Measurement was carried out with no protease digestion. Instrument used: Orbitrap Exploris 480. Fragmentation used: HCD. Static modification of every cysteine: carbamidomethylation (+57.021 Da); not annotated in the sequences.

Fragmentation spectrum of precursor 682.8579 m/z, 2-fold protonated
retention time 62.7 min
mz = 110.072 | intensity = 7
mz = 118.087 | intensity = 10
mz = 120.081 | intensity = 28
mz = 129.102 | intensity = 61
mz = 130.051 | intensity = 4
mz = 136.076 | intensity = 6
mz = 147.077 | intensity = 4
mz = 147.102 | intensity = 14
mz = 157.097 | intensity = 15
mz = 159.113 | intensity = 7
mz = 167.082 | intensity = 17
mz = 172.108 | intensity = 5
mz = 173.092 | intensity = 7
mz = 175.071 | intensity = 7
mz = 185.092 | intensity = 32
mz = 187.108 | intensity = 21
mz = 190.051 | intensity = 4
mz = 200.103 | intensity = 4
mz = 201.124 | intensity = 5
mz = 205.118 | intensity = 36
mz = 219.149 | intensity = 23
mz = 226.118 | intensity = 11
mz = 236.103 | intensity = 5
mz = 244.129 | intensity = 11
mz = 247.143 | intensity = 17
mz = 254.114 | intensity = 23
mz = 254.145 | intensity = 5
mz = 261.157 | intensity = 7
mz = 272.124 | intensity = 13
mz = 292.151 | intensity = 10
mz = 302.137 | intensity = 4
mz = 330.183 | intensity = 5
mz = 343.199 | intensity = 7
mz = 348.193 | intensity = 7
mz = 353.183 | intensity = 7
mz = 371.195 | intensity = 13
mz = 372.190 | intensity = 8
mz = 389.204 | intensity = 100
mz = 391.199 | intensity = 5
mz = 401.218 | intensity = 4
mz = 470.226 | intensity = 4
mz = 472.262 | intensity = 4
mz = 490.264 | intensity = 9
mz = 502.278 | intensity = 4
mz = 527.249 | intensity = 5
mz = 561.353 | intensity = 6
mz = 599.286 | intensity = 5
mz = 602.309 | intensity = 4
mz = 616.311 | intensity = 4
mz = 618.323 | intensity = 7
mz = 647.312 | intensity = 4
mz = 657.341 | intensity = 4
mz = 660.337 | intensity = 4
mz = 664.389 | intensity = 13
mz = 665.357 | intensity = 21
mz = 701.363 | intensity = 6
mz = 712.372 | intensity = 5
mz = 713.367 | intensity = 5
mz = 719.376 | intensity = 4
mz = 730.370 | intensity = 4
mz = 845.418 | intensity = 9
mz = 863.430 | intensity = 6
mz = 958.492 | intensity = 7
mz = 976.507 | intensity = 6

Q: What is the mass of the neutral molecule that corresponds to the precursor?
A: M = (m/z − 1.00728) × 2 = 1363.701 Da.

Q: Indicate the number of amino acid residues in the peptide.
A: It contains 14 residues.

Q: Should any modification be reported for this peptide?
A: Negative.

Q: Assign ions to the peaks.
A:
118.087	y1
205.118	y2
292.151	y3
389.204	y4
502.278	y5
247.143	b2
348.193	b3
490.264	b5
618.323	b6
719.376	b7
863.430	b9
976.507	b10
187.108	y2-H2O
371.195	y4-H2O
330.183	b3-H2O
401.218	b4-H2O
472.262	b5-H2O
701.363	b7-H2O
845.418	b9-H2O
958.492	b10-H2O
219.149	a2
147.077	internal SS-CO
157.097	internal PS-CO
167.082	internal PS-H2O
172.108	internal AQ-CO
173.092	internal TA
175.071	internal SS
185.092	internal PS
200.103	internal AQ
201.124	internal VT
226.118	internal TAA-H2O
244.129	internal TAA
254.114	internal PSS-H2O
272.124	internal PSS
343.199	internal VTAA
372.190	internal TAAQ
120.081	imm(F)

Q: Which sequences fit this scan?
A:
1) FVTAAQTSGLPSSV 0.99